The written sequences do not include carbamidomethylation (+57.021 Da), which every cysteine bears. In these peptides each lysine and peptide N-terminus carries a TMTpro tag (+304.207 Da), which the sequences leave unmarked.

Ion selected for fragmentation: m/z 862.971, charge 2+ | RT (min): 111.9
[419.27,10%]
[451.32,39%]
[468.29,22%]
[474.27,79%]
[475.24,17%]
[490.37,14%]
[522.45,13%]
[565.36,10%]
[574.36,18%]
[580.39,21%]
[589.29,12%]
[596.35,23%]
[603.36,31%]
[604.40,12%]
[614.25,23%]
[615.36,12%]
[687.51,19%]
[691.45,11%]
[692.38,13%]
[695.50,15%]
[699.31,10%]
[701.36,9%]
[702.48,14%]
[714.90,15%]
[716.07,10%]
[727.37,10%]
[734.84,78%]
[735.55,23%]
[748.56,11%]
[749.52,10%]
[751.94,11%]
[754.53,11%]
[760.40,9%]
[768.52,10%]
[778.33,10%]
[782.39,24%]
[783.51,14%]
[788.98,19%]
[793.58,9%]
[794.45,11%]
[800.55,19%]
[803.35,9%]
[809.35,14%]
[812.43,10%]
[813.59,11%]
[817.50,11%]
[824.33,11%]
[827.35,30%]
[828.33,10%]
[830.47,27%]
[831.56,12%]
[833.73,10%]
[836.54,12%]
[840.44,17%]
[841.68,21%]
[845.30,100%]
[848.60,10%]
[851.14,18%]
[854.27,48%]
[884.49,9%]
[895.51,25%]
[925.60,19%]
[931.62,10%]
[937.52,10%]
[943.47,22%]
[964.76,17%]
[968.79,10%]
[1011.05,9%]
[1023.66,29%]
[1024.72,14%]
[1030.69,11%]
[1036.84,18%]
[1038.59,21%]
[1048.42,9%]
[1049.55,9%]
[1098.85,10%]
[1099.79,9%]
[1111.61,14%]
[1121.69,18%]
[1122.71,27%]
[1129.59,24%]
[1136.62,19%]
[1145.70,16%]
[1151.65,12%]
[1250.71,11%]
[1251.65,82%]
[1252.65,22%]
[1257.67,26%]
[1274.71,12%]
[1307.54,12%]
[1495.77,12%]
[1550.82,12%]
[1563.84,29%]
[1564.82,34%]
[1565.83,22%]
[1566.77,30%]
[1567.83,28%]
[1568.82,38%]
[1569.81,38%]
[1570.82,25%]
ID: YQWLQIDLGER
Match probability: 0.99
Modified residues: only the fixed ones | Molecular formula: C73[13C]7H122N18[15N]2O22 | Matched intensity: 31% | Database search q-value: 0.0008 | Observed mass: 1723.927 Da
Fragment ions: 474.27 is y4; 589.29 is y5; 702.48 is y6; 830.47 is y7; 943.47 is y8; 1129.59 is y9; 565.36 is y9²⁺; 1257.67 is y10; 468.29 is b1; 596.35 is b2; 782.39 is b3; 895.51 is b4; 1023.66 is b5; 1136.62 is b6; 1251.65 is b7; 1550.82 is b10; 812.43 is y7-H2O; 1111.61 is y9-H2O; 854.27 is parent-H2O²⁺; 475.24 is y4 M+1; 783.51 is b3 M+1; 831.56 is y7 M+1; 1024.72 is b5 M+1; 1252.65 is b7 M+1

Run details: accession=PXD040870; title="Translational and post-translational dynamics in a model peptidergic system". Origin (species): Rattus norvegicus. Conditions of this sample: strain: Sprague Dawley; material: supraoptic nucleus (neuronal cell bodies); group: treatments mixed within TMT plex: control and 48 h water deprivation; fraction: 13. Proteolytic enzyme: trypsin. Instrument: Orbitrap Fusion Lumos; fragmentation: CID. Expect fragment mass errors of up to 0.5 m/z.